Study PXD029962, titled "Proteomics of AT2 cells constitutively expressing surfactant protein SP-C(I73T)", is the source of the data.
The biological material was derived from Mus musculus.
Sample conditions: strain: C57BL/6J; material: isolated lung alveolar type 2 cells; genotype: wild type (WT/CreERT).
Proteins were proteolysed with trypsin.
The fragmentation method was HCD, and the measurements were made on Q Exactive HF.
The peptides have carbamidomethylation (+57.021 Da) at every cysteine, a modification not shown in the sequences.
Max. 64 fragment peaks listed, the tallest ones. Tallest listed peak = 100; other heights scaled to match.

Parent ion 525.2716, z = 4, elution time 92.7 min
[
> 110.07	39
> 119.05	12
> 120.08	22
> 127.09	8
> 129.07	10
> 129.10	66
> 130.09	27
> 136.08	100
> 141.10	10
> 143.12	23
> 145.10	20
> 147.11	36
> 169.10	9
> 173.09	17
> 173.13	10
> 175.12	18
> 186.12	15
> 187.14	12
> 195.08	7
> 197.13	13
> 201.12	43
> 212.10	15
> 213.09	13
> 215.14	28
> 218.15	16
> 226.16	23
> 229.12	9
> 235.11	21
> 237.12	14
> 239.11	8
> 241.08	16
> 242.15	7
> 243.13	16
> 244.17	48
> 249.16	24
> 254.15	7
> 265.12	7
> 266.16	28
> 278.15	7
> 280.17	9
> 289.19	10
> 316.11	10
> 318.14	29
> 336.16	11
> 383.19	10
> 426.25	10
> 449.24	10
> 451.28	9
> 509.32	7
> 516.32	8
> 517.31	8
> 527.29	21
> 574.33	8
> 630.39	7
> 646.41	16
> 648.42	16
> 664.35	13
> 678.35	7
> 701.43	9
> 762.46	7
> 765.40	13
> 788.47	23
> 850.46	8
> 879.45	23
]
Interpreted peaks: Imm-Y (136.08), y1-H2O (129.10), y2-NH3 (201.12), Imm-H (110.07), y1 (147.11), b3-H2O (318.14), y1-NH3 (130.09), y8 (879.45), y5 (527.29), y3^2 (145.10), b2 (173.09), y2 (218.15), y7 (765.40), y6 (664.35), b3 (336.16), y4 (426.25), y3 (289.19), int. EEG (316.11), b4 (449.24), b6 (678.35)
What it could be:
#1 ATYIQTIEEGINTHTHAAK (0.99)
Chemical formula: C91H144N26O31 | Calculated monoisotopic mass: 2097.0491 Da | Matched intensity: 46% | Bond coverage: 12 of 18 | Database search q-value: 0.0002 | Source protein: Supervillin (Svil, Q8K4L3) | Protein positions: 1469-1487 | Taxon: Mus musculus | Precursor neutral mass: 2097.057 Da | Order taken from the database: A1-T2, Q5-T6, I7-I11